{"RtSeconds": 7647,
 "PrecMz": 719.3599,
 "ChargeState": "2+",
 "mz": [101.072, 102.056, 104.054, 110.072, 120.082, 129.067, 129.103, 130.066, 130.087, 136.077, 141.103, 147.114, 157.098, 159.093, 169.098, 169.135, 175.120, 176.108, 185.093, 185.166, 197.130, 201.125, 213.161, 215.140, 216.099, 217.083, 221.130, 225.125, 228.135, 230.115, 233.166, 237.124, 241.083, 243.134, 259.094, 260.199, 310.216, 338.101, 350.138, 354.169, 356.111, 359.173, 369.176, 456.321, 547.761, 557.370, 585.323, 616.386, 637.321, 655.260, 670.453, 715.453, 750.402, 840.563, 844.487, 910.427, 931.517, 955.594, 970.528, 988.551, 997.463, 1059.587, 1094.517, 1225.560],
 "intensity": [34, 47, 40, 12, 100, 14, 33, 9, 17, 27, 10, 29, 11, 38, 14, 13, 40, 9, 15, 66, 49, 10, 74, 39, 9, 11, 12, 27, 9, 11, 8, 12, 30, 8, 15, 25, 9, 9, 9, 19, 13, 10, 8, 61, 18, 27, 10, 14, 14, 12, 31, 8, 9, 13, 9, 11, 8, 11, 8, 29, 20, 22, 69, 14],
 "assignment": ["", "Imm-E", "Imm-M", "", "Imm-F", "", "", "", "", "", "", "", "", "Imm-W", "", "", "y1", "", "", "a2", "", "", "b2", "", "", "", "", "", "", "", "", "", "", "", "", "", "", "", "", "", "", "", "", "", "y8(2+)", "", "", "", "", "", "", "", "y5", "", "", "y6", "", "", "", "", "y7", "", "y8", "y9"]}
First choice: VLMPSC(cam)IFWER - 99%
Modifications: carbamidomethylation on C6 | Elemental formula: C66H100N16O16S2 | Mass error: +7.5 ppm | Cleavages seen: 6 of 10 | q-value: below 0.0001 | Protein: AB hydrolase-1 domain-containing protein (CAALFM_C200740CA, Q5AD17) | Residues: 299-309 | Measured neutral mass: 1436.705 Da | Order not fixed by the main ion series: V1-L2, I7-E10

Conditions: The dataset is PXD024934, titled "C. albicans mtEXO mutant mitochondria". Taxonomy: Candida albicans. Sample details: material: isolated mitochondria; extract: FASP trypsin digest. The digesting enzyme was trypsin. Acquired on LTQ Orbitrap Elite with HCD.